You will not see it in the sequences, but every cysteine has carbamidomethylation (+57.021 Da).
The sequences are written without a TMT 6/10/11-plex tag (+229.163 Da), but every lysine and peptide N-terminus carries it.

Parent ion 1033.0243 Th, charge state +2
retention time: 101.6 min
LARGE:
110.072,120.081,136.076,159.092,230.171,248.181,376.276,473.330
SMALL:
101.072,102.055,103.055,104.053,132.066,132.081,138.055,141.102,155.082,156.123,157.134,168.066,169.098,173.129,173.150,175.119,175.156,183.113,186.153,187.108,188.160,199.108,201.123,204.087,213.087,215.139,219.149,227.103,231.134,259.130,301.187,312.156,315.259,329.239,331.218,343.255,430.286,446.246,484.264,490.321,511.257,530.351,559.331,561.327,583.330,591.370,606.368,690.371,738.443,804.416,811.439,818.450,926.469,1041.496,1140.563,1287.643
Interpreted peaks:
101.072  immonium Q
102.055  immonium E
110.072  immonium H
120.081  immonium F
159.092  immonium W
175.119  y(1)
230.171  cleaved tag
484.264  y(4)
583.330  y(5)
811.439  y(7)
926.469  y(8)
1041.496  y(9)
1140.563  y(10)
1287.643  y(11)
Likeliest peptide: QFSWFVDDVEVHTAR [75%]
Neutral mass: 2064.034 Da

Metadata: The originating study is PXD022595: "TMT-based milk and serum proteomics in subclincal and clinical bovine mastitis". Species sampled: Bos taurus. For digestion, trypsin was used. Data were collected on Q Exactive.